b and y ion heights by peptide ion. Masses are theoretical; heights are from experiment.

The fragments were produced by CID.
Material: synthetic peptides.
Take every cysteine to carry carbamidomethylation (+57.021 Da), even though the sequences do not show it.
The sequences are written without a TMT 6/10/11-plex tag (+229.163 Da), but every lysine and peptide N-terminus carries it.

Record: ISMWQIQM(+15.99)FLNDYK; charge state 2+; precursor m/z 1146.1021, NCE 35
376.2757	111	y_1
430.2863	111	b_2
539.3391	999	y_2
561.3268	222	b_3
654.3660	111	y_3
747.4061	333	b_4
768.4089	333	y_4
875.4647	666	b_5
881.4930	222	y_5
988.5488	555	b_6
1028.5614	333	y_6
1116.6073	555	b_7
1263.6427	111	b_8
1303.6554	222	y_8
1416.7395	222	y_9
1523.7952	111	b_10
1544.7980	111	y_10
1752.8651	333	b_12

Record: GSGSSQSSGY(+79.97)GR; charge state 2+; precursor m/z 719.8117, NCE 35
232.1404	120	y_2
287.1917	190	b_1
374.2237	310	b_2
431.2452	280	b_3
461.1767	10	y_8^2
475.1701	180	y_3
518.2772	569	b_4
532.1915	270	y_4
533.2035	110	y_10^2
576.7195	70	y_11^2
605.3092	649	b_5
619.2236	549	y_5
706.2556	649	y_6
733.3678	999	b_6
820.3998	569	b_7
834.3141	20	y_7
907.4319	460	b_8
921.3462	440	y_8
964.4533	280	b_9
1008.3782	290	y_9
1065.3997	250	y_10
1152.4318	240	y_11
1207.4830	200	b_10
1264.5044	519	b_11

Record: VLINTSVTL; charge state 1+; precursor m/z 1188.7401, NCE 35
442.3227	180	b_2
555.4067	240	b_3
669.4497	240	b_4
747.4247	10	y_7
770.4974	280	b_5
857.5294	440	b_6
860.5088	20	y_8
956.5978	669	b_7
1057.6455	999	b_8

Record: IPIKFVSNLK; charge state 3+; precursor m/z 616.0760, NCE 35
188.6415	10	y_1^2
343.2543	270	b_1
376.2757	60	y_1
455.8281	70	b_4^2
489.3598	40	y_2
529.3624	130	b_5^2
553.3911	10	b_3
578.8965	220	b_6^2
603.4027	40	y_3
622.4125	20	b_7^2
647.4184	40	y_7^2
679.4340	80	b_8^2
690.4348	170	y_4
703.9604	20	y_8^2
735.9761	50	b_9^2
752.4868	999	y_9^2
789.5032	40	y_5
936.5716	40	y_6

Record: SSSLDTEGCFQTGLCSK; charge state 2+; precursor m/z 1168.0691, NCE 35
376.2757	70	y_1
404.2343	40	b_2
463.3078	120	y_2
491.2663	80	b_3
604.3503	100	b_4
623.3384	200	y_3
719.3773	999	b_5
736.4225	80	y_4
758.3603	20	y_11^2
793.4440	320	y_5
820.4250	120	b_6
894.4916	370	y_6
922.9396	30	y_14^2
949.4676	390	b_7
1006.4890	130	b_8
1022.5502	140	y_7
1313.5881	110	b_10
1329.6493	80	y_9
1386.6708	500	y_10
1441.6467	180	b_11
1515.7133	120	y_11
1542.6943	90	b_12
1599.7158	100	b_13
1616.7610	639	y_12
1712.7999	90	b_14
1731.7880	120	y_13
1844.8719	40	y_14
1872.8306	40	b_15
1931.9041	40	y_15
1959.8625	30	b_16

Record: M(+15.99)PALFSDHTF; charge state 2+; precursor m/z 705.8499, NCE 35
267.1339	20	y_2
377.2056	30	b_1
404.1928	50	y_3
517.7507	100	y_9^2
519.2198	20	y_4
545.2955	30	b_3
572.7866	190	b_8^2
606.2518	40	y_5
623.3104	999	b_9^2
658.3796	50	b_4
753.3203	20	y_6
805.4479	50	b_5
866.4043	20	y_7
892.4800	30	b_6
1007.5070	160	b_7
1034.4941	60	y_9
1144.5658	30	b_8

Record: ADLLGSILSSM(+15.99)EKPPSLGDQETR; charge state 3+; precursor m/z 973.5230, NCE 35
416.2343	400	b_2
529.3184	200	b_3
533.2678	500	y_4
642.4024	200	b_4
728.9015	400	y_11^2
786.4559	100	b_6
818.4003	100	y_7
899.5400	100	b_7
905.4323	100	y_8
910.5156	899	b_13^2
953.9725	200	y_15^2
1002.4850	100	y_9
1012.6240	100	b_8
1099.5378	999	y_10
1139.0834	200	y_19^2
1193.6506	699	b_19^2
1195.6254	200	y_20^2
1252.1674	300	y_21^2
1309.6809	100	y_22^2
1322.2012	200	b_21^2
1462.7661	100	b_12

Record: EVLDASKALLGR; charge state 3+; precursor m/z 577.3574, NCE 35
229.6579	30	y_4^2
359.2128	40	b_1
443.8054	10	y_6^2
458.2812	50	b_2
487.3214	20	y_7^2
522.8400	999	y_8^2
529.3456	10	y_5
601.3633	40	b_7^2
636.8818	170	b_8^2
686.3922	460	b_4
693.4238	90	b_9^2
749.9659	90	b_10^2
757.4293	10	b_5
778.4766	110	b_11^2

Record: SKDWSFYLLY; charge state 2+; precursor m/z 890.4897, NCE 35
531.8029	40	b_5^2
605.3370	180	b_6^2
686.8687	649	b_7^2
743.4108	999	b_8^2
789.4871	110	b_3
799.9528	709	b_9^2
975.5664	10	b_4
991.4924	10	y_7
1062.5984	10	b_5
1209.6669	20	b_6
1372.7301	20	b_7
1485.8142	10	b_8

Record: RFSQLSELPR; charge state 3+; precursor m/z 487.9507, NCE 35
175.1190	70	y_1
193.6393	20	b_1^2
267.1735	20	b_2^2
272.1717	80	y_2
310.6895	60	b_3^2
357.7109	30	y_6^2
374.7188	100	b_4^2
385.2558	350	y_3
386.2713	70	b_1
431.2608	70	b_5^2
465.2562	10	y_8^2
474.7769	160	b_6^2
514.2984	120	y_4
539.2982	999	b_7^2
595.8402	579	b_8^2
601.3304	330	y_5
620.3718	40	b_3
644.3666	110	b_9^2
714.4145	100	y_6
748.4304	10	b_4
842.4730	30	y_7
1077.5890	30	b_7

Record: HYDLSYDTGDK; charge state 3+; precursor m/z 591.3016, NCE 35
274.6657	20	y_3^2
323.1633	60	b_3^2
325.1895	80	y_4^2
367.2291	60	b_1
376.2757	460	y_1
379.7054	230	b_4^2
382.7030	50	y_5^2
423.2214	260	b_5^2
464.2347	140	y_6^2
491.3027	490	y_2
504.7531	120	b_6^2
507.7507	110	y_7^2
530.2924	60	b_2
548.3242	839	y_3
562.2665	789	b_7^2
564.2927	70	y_8^2
612.7903	999	b_8^2
621.8062	20	y_9^2
641.3011	390	b_9^2
645.3194	90	b_3
649.3718	350	y_4
698.8146	310	b_10^2
703.3379	20	y_10^2
758.4034	120	b_4
764.3987	310	y_5
845.4355	210	b_5
927.4621	40	y_6
1008.4988	110	b_6
1014.4941	20	y_7
1123.5258	40	b_7

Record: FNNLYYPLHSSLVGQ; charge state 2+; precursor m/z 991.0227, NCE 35
303.1663	10	y_3
377.2386	20	b_1
416.2504	30	y_4
491.2816	20	b_2
503.2824	20	y_5
590.3144	40	y_6
605.3245	91	b_3
632.3220	30	y_11^2
688.8641	30	y_12^2
696.3691	293	b_9^2
718.4086	161	b_4
727.3734	131	y_7
739.8851	373	b_10^2
745.8856	30	y_13^2
783.4011	434	b_11^2
802.9070	71	y_14^2
839.9432	383	b_12^2
840.4574	293	y_8
881.4719	414	b_5
889.4774	999	b_13^2
917.9881	999	b_14^2
937.5101	343	y_9
1044.5352	757	b_6
1100.5735	141	y_10
1141.5880	40	b_7
1254.6720	333	b_8
1263.6368	50	y_11
1376.7208	30	y_12
1391.7310	202	b_9
1478.7629	40	b_10
1490.7638	20	y_13
1565.7950	20	b_11
1604.8068	30	y_14
1678.8790	20	b_12

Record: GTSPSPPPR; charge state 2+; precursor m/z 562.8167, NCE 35
175.1190	90	y_1
272.1717	50	y_2
277.1583	10	y_5^2
287.1917	80	b_1
325.6847	110	y_6^2
369.2245	130	y_3
388.2393	140	b_2
419.7245	10	y_8^2
466.2773	470	y_4
475.2714	340	b_3
553.3093	869	y_5
572.3242	30	b_4
650.3621	350	y_6
659.3562	999	b_5
737.3940	180	y_7
756.4089	60	b_6
838.4418	130	y_8
853.4617	30	b_7
950.5145	90	b_8

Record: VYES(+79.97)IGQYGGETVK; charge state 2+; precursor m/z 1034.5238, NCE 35
329.2386	180	b_1
376.2757	969	y_1
475.3441	170	y_2
491.7740	70	y_7^2
492.3019	190	b_2
576.3918	380	y_3
584.3140	80	y_9^2
621.3445	440	b_3
640.8560	90	y_10^2
705.4344	180	y_4
724.3552	70	y_11^2
762.4559	260	y_5
788.3429	90	b_4
819.4774	659	y_6
870.4081	659	y_13^2
901.4269	300	b_5
958.4484	250	b_6
982.5406	999	y_7
1086.5070	250	b_7
1110.5992	130	y_8
1167.6207	679	y_9
1249.5703	240	b_8
1280.7048	370	y_10
1306.5918	160	b_9
1363.6133	90	b_10
1447.7031	130	y_11
1492.6559	120	b_11
1576.7457	100	y_12
1593.7035	30	b_12
1692.7720	210	b_13
1739.8091	60	y_13